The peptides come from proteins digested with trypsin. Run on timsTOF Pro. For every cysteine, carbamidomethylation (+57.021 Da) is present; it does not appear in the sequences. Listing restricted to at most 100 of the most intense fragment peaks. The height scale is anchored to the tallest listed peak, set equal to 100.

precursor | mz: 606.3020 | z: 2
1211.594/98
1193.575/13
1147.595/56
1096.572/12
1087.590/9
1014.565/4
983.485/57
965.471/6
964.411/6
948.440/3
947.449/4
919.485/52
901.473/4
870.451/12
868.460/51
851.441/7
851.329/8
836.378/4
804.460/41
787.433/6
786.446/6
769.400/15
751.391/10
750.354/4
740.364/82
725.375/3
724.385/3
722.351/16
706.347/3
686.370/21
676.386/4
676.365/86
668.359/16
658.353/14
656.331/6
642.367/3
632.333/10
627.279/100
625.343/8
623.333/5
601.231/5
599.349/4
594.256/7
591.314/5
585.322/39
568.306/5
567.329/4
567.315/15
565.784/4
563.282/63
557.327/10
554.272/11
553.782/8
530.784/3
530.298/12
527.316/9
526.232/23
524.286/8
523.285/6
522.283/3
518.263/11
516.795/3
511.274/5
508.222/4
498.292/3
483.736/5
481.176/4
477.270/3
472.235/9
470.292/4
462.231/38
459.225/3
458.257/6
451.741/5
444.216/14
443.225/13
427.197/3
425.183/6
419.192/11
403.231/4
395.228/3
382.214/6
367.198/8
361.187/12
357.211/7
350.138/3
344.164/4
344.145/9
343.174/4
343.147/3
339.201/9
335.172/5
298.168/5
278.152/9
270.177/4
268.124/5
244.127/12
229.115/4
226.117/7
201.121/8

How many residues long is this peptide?
10 residues.

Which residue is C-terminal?
It is lysine (K).

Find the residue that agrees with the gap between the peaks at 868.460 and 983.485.
The spacing of 115.025 matches aspartate (D), whose residue mass is 115.027.

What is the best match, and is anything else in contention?
* DLDKLTTM[Oxidation]MK [95%]
* DLDKLTTMM[Oxidation]K [5%]
The peaks do not settle the modification site.

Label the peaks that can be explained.
201.121 -> a2; 229.115 -> b2; 278.152 -> y2; 335.172 -> b6-NH3++; 344.145 -> b3; 350.138 -> int(TTM[Oxidation]); 357.211 -> int(LDK); 361.187 -> y3-CH4SO; 425.183 -> y3; 458.257 -> int(DKLT); 470.292 -> int(LDKL); 472.235 -> b4; 481.176 -> int(TTM[Oxidation]M); 483.736 -> y8-NH3++; 508.222 -> y4-H2O; 526.232 -> y4; 557.327 -> a5; 563.282 -> y5-CH4SO; 567.315 -> b5-H2O; 568.306 -> b5-NH3; 585.322 -> b5; 627.279 -> y5; 668.359 -> b6-H2O; 676.365 -> y6-CH4SO; 686.370 -> b6; 722.351 -> y6-H2O; 740.364 -> y6; 769.400 -> b7-H2O; 804.460 -> y7-CH4SO; 851.441 -> y7-NH3; 868.460 -> y7; 870.451 -> b8-CH4SO; 919.485 -> y8-CH4SO; 965.471 -> y8-H2O; 983.485 -> y8; 1096.572 -> y9; 1211.594 -> prec

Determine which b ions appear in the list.
b2, b3, b4, b5 and b6.

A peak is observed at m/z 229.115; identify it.
The peak at m/z 229.115 is b2: the first 2 residues (DL), charge 1+.